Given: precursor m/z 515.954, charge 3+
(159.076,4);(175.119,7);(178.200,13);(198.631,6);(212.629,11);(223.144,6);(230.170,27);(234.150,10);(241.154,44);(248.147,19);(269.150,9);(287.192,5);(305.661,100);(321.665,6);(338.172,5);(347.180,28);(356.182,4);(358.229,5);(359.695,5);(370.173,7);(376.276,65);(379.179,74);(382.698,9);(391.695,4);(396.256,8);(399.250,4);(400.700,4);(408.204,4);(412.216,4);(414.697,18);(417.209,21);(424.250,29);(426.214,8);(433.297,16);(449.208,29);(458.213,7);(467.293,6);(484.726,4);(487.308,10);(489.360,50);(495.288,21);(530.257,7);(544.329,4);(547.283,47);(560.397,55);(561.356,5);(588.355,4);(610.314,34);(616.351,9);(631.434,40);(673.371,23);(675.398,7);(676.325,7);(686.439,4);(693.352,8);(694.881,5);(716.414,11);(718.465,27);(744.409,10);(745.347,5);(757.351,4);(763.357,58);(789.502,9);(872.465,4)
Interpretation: (+229.16)-GHADM(+15.99)ASAALK(+229.16) (confidence 99%)
Formula: C60[13C]8H114N16[15N]2O20S
Calculated mass: 1544.8387 Da
Share of listed intensity explained: 60%
Backbone bonds with an ion: 10 of 10
Source protein: Glycerophosphodiester phosphodiesterase 1 (Gde1, Q9JL56)
Protein's organism: Mus musculus
Interpreted peaks:
b4^2+: 305.661
b5^2+: 379.179
y1: 376.276
y3: 560.397
y2: 489.360
y4: 631.434
b4: 610.314
b2: 424.250
b7-H2O^2+: 449.208
y5: 718.465
tag ion: 230.170
b3: 495.288
b3^2+: 248.147
b6^2+: 414.697
b2^2+: 212.629
y6: 789.502
a2: 396.256
b5-CH4SO: 693.352
b7^2+: 458.213
b5-H2O^2+: 370.173
a3: 467.293
b1: 287.192
int AS: 159.076
b5: 757.351
b8-H2O^2+: 484.726

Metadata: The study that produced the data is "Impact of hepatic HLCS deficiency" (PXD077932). Taxon: Mus musculus. Sample details: run type: fraction series; material: liver; genotype: Hlcs floxed; time: 24 h fasted; tmt mix: eGFP-injected control and iCre-injected Hlcs liver knockout; fraction: 14. Digested with trypsin. The fragmentation method was HCD, and the measurements were made on Orbitrap Fusion Lumos.